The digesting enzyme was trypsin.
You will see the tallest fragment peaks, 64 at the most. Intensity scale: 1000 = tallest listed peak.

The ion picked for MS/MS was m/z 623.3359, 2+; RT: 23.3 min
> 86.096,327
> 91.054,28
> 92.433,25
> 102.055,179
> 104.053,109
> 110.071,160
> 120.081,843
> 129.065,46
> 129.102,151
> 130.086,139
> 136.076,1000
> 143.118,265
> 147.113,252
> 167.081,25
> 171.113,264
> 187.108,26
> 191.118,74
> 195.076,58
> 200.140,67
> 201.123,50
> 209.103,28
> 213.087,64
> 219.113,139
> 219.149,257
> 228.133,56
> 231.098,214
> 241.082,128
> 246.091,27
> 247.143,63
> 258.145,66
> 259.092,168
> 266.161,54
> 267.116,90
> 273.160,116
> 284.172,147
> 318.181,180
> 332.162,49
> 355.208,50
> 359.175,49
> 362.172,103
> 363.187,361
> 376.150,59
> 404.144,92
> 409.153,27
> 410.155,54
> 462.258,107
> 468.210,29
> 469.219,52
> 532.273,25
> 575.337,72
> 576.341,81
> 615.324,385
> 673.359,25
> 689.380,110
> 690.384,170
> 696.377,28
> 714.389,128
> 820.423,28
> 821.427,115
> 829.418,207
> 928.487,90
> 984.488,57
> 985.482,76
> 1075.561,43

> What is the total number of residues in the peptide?
The peptide has 11 residues.

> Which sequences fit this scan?
VAFVDVPYAHK
Estimated probability: 99%
Lower-ranked matches: nothing close

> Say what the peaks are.
* 136.076 = immonium Y
* 120.081 = immonium F
* 615.324 = y5
* 143.118 = a2
* 171.113 = b2
* 219.149 = int. FV-CO
* 147.113 = y1
* 829.418 = y7
* 318.181 = b3
* 110.071 = immonium H
* 129.102 = y1-H2O
* 284.172 = y2
* 130.086 = y1-NH3
* 219.113 = int. AF
* 714.389 = y6
* 362.172 = int. FVD
* 928.487 = y8
* 191.118 = int. AF-CO
* 247.143 = int. FV
* 266.161 = y2-H2O
* 469.219 = int. PYAH
* 355.208 = y3
* 332.162 = int. PYA
* 1075.561 = y9
* 209.103 = int. AH
* 532.273 = b5

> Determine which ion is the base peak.
It is immonium Y at m/z 136.076: the immonium ion of tyrosine.

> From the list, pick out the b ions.
b2, b3 and b5.